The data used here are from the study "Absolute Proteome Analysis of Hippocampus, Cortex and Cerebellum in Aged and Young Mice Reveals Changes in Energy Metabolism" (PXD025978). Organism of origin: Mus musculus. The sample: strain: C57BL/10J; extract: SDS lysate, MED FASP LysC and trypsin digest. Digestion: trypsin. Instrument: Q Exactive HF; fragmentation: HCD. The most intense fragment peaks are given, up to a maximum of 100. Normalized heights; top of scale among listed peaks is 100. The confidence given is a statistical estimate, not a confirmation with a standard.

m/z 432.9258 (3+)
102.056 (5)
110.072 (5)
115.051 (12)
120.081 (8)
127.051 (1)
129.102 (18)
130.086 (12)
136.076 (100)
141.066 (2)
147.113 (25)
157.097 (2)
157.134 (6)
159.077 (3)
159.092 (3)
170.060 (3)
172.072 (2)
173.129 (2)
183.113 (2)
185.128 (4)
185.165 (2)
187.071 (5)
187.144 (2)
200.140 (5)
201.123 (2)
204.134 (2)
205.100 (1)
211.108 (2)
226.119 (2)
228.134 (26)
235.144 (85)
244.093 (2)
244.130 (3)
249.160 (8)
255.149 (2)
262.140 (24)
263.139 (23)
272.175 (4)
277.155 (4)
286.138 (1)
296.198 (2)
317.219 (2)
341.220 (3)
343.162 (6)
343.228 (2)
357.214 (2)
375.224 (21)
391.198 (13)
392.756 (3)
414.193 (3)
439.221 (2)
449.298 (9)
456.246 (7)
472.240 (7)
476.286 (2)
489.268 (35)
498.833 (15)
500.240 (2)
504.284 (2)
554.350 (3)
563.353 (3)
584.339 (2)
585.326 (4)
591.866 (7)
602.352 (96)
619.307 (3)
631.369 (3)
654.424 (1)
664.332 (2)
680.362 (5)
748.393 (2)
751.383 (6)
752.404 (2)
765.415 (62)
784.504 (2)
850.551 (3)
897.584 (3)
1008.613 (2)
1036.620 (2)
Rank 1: GGGEVIVRVSPVK - 0.90
Precursor error: -0.4 ppm; Protein: RNA 3'-terminal phosphate cyclase (RtcA, Q9D7H3); Protein positions: 164-176; Taxon: Mus musculus; Residues whose order the peaks leave open: V7-V12
Annotated peaks:
ion	m/z
E immonium	102.06
b2	115.05
y1-H2O	129.10
y1-NH3	130.09
y1	147.11
b3	172.07
y7++	392.76
y8++	449.30
y9++	498.83
y10-H2O++	554.35
y10++	563.35
y11++	591.87
y7	784.50
y8	897.58